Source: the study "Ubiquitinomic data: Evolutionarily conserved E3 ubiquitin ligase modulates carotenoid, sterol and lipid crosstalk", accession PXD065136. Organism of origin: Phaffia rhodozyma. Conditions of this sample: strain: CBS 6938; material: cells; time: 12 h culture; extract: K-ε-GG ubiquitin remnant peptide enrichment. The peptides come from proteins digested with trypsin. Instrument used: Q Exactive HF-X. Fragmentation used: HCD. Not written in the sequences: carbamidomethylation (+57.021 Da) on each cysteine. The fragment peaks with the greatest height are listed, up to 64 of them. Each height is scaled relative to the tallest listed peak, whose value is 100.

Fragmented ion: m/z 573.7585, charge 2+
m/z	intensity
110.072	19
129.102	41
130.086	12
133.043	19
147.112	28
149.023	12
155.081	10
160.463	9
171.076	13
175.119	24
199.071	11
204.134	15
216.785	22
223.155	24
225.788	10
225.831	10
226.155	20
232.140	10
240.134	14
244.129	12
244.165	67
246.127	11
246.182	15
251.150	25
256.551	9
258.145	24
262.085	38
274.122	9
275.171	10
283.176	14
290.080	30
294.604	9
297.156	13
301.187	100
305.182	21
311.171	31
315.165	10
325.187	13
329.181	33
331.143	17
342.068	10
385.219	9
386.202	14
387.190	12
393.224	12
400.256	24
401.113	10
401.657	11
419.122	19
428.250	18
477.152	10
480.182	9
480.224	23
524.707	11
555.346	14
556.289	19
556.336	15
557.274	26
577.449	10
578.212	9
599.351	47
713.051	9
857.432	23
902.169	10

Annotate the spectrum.
y1 = 147.112, y2 = 275.171, y5 = 599.351, y7 = 857.432, b2 = 290.080, b3 = 419.122, y1-H2O = 129.102, y1-NH3 = 130.086, y2-NH3 = 258.145, y3-H2O = 385.219, y3-NH3 = 386.202, b3-H2O = 401.113, a1 = 133.043, a2 = 262.085, internal PVQ = 325.187

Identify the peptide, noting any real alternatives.
CEEEPVQQK 99%

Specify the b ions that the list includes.
b2 and b3.

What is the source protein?
Catalase (A0A0F7SEQ8), residues 493 to 501.